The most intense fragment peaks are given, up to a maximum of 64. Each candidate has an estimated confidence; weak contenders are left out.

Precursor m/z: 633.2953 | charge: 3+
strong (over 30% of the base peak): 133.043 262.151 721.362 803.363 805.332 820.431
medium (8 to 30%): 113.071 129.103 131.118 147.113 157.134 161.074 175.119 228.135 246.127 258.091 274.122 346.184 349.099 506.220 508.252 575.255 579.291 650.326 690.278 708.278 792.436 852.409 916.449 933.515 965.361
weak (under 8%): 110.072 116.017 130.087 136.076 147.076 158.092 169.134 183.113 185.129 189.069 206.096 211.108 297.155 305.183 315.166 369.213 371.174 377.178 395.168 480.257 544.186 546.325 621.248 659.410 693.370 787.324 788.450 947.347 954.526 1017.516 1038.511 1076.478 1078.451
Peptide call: GEAHLAAAVIC(+57.02)PSDEDSR
Posterior probability: 99%
Calculated monoisotopic mass: 1896.8636 Da
Error: +0.3 ppm
Cleavages seen: 14 of 17
Neutral mass: 1896.864 Da
Order not fixed by the main ion series: G1-H4
Labelled peaks: 110.072 = imm. H, 133.043 = imm. C(cam), 157.134 = internal-LA-CO, 158.092 = y1-NH3, 175.119 = y1, 185.129 = internal-LA, 246.127 = internal-IC(+57.02)-CO, 258.091 = internal-C(+57.02)P, 262.151 = y2, 274.122 = internal-IC(+57.02), 371.174 = internal-IC(+57.02)P, 377.178 = y3, 395.168 = b4, 480.257 = a5, 506.220 = y4, 508.252 = b5, 544.186 = internal-PSDED, 579.291 = b6, 621.248 = y5, 650.326 = b7, 693.370 = a8, 708.278 = y6, 721.362 = b8, 787.324 = y7-H2O, 792.436 = a9, 805.332 = y7, 820.431 = b9, 933.515 = b10, 947.347 = y8-H2O, 965.361 = y8, 1078.451 = y9

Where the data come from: Species in the dataset: Spodoptera frugiperda and Trichoplusia ni. Experimental condition: strain: Sf21; material: cells; extract: tryptic peptides, high pH reversed-phase prefractionated; method: MaxQuant Andromeda peak list, HCD FTMS. Peptides were generated by digestion with trypsin. The software merged each recognised isotope cluster into one peak at charge 1.